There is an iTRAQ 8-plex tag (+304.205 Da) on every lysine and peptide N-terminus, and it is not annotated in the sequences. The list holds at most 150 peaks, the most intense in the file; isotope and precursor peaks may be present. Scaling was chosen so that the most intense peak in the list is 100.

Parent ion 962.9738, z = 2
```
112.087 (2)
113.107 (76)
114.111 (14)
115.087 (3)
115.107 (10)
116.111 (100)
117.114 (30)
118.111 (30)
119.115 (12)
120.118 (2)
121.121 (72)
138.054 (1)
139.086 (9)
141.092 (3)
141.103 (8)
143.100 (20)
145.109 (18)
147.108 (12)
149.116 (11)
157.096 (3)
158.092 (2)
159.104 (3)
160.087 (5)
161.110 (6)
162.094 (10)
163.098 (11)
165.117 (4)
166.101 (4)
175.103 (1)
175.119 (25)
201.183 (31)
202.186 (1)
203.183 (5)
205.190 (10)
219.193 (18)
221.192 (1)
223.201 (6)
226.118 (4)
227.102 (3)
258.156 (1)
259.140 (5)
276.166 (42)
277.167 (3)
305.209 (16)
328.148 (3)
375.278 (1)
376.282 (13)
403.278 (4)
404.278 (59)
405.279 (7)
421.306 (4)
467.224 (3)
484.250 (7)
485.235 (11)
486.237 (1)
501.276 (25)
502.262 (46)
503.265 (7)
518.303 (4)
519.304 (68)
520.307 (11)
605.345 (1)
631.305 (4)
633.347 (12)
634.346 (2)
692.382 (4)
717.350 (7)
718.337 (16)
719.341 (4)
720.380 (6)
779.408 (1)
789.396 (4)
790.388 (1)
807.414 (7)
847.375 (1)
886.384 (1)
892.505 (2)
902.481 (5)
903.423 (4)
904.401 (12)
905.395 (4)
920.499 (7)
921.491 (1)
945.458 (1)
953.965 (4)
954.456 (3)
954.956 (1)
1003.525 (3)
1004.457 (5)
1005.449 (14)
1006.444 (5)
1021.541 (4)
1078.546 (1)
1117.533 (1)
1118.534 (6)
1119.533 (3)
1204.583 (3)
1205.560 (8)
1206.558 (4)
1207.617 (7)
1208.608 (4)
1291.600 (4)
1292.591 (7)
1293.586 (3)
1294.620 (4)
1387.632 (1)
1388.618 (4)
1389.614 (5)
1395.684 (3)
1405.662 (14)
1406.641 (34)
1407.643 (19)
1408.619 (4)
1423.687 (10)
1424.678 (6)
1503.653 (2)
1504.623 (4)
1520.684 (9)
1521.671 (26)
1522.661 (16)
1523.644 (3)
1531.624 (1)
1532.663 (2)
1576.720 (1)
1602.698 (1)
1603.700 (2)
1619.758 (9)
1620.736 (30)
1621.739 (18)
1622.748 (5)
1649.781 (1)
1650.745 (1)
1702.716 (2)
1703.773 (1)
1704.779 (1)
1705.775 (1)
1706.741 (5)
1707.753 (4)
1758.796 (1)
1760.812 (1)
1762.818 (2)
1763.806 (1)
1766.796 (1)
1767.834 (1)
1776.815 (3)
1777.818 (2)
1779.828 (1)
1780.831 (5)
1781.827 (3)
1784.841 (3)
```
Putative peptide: VDNSSLTGESEPQ(+0.98)TR (confidence 0.98)
Modifications: deamidation on Q13
Molecular formula: C71[13C]7H129N22[15N]O33
Calculated monoisotopic mass: 1923.9328 Da
Error: +0.1 ppm
Explained intensity: 68%
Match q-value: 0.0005
Neutral mass: 1923.933 Da
Assignments:
175.119: y1+
276.166: y2+
502.262: y4+
631.305: y5+
718.337: y6+
847.375: y7+
904.401: y8+
1005.449: y9+
1118.534: y10+
1205.560: y11+
1292.591: y12+
1406.641: y13+
1521.671: y14+
404.278: b1+
519.304: b2+
633.347: b3+
720.380: b4+
807.414: b5+
920.499: b6+
1021.541: b7+
1207.617: b9+
1423.687: b11+
1649.781: b13+
158.092: y1-NH3+
258.156: y2-H2O+
259.140: y2-NH3+
484.250: y4-H2O+
485.235: y4-NH3+
886.384: y8-H2O+
1388.618: y13-H2O+
1389.614: y13-NH3+
1503.653: y14-H2O+
1504.623: y14-NH3+
789.396: b5-H2O+
790.388: b5-NH3+
902.481: b6-H2O+
1003.525: b7-H2O+
1405.662: b11-H2O+
376.282: a1+
892.505: a6+
1395.684: a11+
953.965: parent-H2O++
227.102: int. EP
328.148: int. PQ(+0.98)T
112.087: immonium R-NH3
113.107: reporter
114.111: reporter
115.107: reporter
116.111: reporter
117.114: reporter
118.111: reporter
119.115: reporter
120.118: reporter
121.121: reporter
277.167: y2+ isotope
405.279: b1+ isotope
486.237: y4-NH3+ isotope
503.265: y4+ isotope
520.307: b2+ isotope
634.346: b3+ isotope
719.341: y6+ isotope
1119.533: y10+ isotope
1206.558: y11+ isotope
1293.586: y12+ isotope
1407.643: y13+ isotope
1424.678: b11+ isotope
1522.661: y14+ isotope

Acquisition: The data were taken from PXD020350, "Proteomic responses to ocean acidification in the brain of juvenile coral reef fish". Material from Acanthochromis polyacanthus was analysed. Experimental condition: material: whole brain; time: juvenile, 5 weeks old; extract: protein, tryptic peptides, SCX fractionated; mixed channels: control and elevated CO2 (short-term, long-term, inter-generational) for sensitive and tolerant parental phenotypes. Cleavage enzyme: trypsin. Instrument: Q Exactive HF.